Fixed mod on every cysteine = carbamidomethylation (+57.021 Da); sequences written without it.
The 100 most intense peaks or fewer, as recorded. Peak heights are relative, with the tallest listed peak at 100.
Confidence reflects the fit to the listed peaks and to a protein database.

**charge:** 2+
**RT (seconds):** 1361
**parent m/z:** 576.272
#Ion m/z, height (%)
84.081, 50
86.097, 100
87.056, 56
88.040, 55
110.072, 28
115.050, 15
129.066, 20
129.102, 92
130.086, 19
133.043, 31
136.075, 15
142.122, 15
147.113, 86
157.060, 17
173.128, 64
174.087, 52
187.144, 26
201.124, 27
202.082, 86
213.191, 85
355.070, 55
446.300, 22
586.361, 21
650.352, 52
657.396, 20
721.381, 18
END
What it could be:
#1 NSNDAGM[Oxidation]SIVK, 0.99
Monoisotopic mass: 1150.5288 Da
Backbone bonds with an ion: 5 of 10
From protein: NTR domain-containing protein (DPMN_153652, A0A9D4FQB4)
Residues: 504-514
Protein's organism: Dreissena polymorpha
Identified fragments: [(147.113, "y1 +K"), (446.300, "y4 +SIV"), (650.352, "y6 +GM[Oxidation]"), (721.381, "y7 +A"), (202.082, "b2 +NS"), (129.102, "y1-H2O"), (130.086, "y1-NH3"), (657.396, "y7-CH4SO"), (87.056, "a1"), (174.087, "a2"), (129.066, "int. AG"), (173.128, "int. SI-CO"), (201.124, "int. SI"), (84.081, "K-NH3 immonium"), (86.097, "L/I immonium"), (88.040, "D immonium")]

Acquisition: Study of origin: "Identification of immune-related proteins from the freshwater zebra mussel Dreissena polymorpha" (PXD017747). Species of origin: Dreissena polymorpha. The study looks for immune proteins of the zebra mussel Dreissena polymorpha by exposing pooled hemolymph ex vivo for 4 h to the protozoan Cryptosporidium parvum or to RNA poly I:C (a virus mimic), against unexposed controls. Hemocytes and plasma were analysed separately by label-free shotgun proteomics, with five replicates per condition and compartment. The peptides result from digestion with trypsin. Acquired on Q Exactive HF.